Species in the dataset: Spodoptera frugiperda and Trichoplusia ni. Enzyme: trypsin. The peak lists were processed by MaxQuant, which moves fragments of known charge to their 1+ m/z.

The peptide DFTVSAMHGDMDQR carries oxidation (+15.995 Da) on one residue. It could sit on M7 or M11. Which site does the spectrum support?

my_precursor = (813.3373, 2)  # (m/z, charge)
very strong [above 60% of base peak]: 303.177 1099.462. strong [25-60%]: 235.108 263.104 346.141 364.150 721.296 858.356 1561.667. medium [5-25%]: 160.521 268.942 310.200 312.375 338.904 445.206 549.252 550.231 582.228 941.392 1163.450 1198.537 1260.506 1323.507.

Modified at M7: DFTVSAM(+15.99)HGDMDQR. Ion(s) y(4) at 549.252, y(6) at 721.296 and y(7) at 858.356: match for M7, no match for M11.

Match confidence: almost certain
Labelled peaks: y(2) at 303.18; y(4) at 549.25; y(6) at 721.30; y(7) at 858.36; y(10) at 1163.45; y(10)^2 at 582.23; b(2) at 263.10; b(3) at 364.15; b(12) at 1323.51; y(8)-CH4SO at 941.39; y(10)-CH4SO at 1099.46; y(10)-CH4SO^2 at 550.23; y(11)-CH4SO at 1198.54; b(3)-H2O at 346.14; b(4)-H2O at 445.21; a(2) at 235.11